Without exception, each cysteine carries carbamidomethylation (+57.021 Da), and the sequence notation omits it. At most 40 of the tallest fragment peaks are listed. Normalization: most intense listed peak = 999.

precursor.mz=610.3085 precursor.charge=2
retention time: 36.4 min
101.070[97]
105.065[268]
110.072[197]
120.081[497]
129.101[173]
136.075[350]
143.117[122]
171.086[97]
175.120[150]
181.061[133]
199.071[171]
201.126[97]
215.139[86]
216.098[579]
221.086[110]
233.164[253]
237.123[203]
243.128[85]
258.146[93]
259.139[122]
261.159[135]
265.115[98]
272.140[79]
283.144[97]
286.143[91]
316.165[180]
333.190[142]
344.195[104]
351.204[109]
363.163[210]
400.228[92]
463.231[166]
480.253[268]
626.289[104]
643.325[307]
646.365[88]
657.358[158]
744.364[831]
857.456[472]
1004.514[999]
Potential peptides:
  SQFLTYFGTR [very strong, 99%]
Modified residues: none
Monoisotopic mass: 1218.6033 Da
Bond coverage: 7 of 9
Annotation: 175.120 y1+, 333.190 y3+, 480.253 y4+, 643.325 y5+, 744.364 y6+, 857.456 y7+, 1004.514 y8+, 216.098 b2+, 363.163 b3+, 259.139 y2-NH3+, 316.165 y3-NH3+, 463.231 y4-NH3+, 626.289 y5-NH3+, 199.071 b2-NH3+, 215.139 internal-LT, 233.164 internal-FL-CO, 261.159 internal-FL, 101.070 imm Q, 120.081 imm F, 136.075 imm Y

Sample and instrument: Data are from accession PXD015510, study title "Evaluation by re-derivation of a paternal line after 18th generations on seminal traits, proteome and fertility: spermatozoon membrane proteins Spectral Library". Biological source: Oryctolagus cuniculus cuniculus. Sample conditions: strain: paternal line R; material: spermatozoa. The peptides result from digestion with trypsin. The instrument was TripleTOF 5600.